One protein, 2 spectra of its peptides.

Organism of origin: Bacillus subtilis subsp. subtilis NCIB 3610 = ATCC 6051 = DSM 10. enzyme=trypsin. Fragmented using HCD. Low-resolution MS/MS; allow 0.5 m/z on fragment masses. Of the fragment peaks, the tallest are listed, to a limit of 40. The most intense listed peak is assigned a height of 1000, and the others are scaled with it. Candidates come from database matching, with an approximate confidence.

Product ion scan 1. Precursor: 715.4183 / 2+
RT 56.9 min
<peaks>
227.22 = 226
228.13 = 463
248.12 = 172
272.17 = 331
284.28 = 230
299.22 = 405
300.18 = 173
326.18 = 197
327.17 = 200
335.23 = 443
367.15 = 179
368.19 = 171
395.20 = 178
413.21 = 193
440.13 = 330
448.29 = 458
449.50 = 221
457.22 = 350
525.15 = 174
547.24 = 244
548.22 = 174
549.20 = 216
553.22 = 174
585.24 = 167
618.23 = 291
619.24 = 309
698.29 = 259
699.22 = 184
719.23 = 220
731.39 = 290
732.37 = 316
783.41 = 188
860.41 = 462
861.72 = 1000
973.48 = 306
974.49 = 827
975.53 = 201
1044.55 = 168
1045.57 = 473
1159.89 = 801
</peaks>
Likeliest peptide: SALNALELAVLSTK
Probability: 99%
Fragment assignments: 248.12: y2, 335.23: y3, 448.29: y4, 547.24: y5, 618.23: y6, 731.39: y7, 860.41: y8, 973.48: y9, 1044.55: y10, 272.17: b3, 457.22: b5, 440.13: b5-NH3, 553.22: b6-NH3

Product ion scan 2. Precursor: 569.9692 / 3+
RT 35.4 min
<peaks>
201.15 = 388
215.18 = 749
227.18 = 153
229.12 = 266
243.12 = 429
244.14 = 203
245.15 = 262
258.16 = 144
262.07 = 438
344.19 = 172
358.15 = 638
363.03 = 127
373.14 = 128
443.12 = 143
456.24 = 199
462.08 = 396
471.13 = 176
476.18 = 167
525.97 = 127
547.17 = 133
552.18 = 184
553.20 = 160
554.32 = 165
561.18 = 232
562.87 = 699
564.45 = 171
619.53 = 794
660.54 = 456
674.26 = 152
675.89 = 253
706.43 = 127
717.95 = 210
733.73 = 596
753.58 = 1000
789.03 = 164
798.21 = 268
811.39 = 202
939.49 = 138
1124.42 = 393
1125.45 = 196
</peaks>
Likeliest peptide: IEDIIGQQHLVAEDK
Probability: 99%
Fragment assignments: 262.07: y2, 462.08: y4, 561.18: y5, 674.26: y6, 811.39: y7, 939.49: y8, 1124.42: y10, 562.87: y10 2+, 619.53: y11 2+, 675.89: y12 2+, 733.73: y13 2+, 798.21: y14 2+, 243.12: b2, 358.15: b3, 471.13: b4, 373.14: y3-H2O, 789.03: y14-H2O 2+, 215.18: a2, 1125.45: y10 iso1

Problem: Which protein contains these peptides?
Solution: Replication-associated recombination protein A (rarA, O34528).

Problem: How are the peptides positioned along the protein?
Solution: IEDIIGQQHLVAEDK (13-27), SALNALELAVLSTK (194-207).

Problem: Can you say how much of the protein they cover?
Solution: 29 of 421 amino acid residues (7%).